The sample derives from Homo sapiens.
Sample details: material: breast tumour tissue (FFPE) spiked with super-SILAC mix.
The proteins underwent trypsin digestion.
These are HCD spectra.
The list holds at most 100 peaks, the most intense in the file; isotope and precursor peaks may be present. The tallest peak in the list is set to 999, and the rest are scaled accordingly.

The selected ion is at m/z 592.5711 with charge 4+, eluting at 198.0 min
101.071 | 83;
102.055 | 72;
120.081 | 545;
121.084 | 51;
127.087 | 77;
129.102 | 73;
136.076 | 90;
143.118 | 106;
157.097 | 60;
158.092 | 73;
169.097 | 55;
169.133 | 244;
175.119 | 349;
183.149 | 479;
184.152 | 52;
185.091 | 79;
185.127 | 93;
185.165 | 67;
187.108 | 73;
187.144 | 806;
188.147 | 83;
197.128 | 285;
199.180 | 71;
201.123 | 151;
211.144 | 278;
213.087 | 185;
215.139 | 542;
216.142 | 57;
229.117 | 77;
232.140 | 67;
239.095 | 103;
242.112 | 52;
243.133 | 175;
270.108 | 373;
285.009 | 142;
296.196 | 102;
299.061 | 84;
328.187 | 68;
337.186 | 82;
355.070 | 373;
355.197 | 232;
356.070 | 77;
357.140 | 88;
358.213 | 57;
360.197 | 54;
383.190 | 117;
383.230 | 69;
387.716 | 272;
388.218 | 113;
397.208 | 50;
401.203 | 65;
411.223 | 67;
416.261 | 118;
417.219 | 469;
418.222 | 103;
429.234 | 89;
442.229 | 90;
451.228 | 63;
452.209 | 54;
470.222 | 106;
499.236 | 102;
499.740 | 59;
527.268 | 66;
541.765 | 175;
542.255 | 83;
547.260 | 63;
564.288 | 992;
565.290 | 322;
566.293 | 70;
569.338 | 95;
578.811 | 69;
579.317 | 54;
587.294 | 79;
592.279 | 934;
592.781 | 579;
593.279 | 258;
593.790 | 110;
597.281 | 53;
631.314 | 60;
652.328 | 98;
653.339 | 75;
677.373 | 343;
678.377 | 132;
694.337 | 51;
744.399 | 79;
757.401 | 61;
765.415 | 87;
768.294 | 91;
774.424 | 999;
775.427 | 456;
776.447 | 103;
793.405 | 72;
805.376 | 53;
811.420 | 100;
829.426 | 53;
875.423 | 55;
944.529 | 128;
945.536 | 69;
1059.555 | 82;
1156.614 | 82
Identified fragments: 101.07 immonium Q, 102.06 immonium E, 120.08 immonium F, 121.08 immonium F isotope, 157.10 int SP-CO, 158.09 y1-NH3, 169.10 int VS-H2O, 175.12 y1, 183.15 int LP-CO, 184.15 int LP-CO isotope, 185.09 int SP, 187.11 int VS, 187.14 a2, 188.15 a2 isotope, 197.13 b2-H2O, 201.12 int DL-CO, 211.14 int LP, 213.09 int PD, 215.14 b2, 216.14 b2 isotope, 229.12 int DL, 232.14 y2, 243.13 int LE, 270.11 int PDG, 296.20 b3-H2O, 328.19 int IVD, 355.20 int GTPV, 357.14 int SPDG, 358.21 int PLF, 360.20 y3, 383.19 int PDGL, 383.23 int PVVS, 387.72 y7²⁺, 388.22 y7²⁺ isotope, 401.20 int LEGT, 411.22 b4-H2O, 417.22 y4, 418.22 y4 isotope, 429.23 b4, 547.26 y5-NH3, 564.29 y5, 565.29 y5 isotope, 566.29 y5 2nd isotope, 578.81 y11²⁺, 579.32 y11²⁺ isotope, 677.37 y6, 678.38 y6 isotope, 757.40 y7-NH3, 774.42 y7, 775.43 y7 isotope, 811.42 b8-H2O, 829.43 b8, 944.53 y9, 945.54 y9 isotope, 1059.56 y10, 1156.61 y11
Best match: TIVDLEGTPVVSPDGLPLFGQGR (confident)
Theoretical neutral mass: 2366.2482 Da
Error: +3.0 ppm
Bond coverage: 13 of 22
From protein: Fibronectin type III domain-containing protein 1 (FNDC1, Q4ZHG4)
Location: 1391-1413
Protein's organism: Homo sapiens
Neutral mass: 2366.255 Da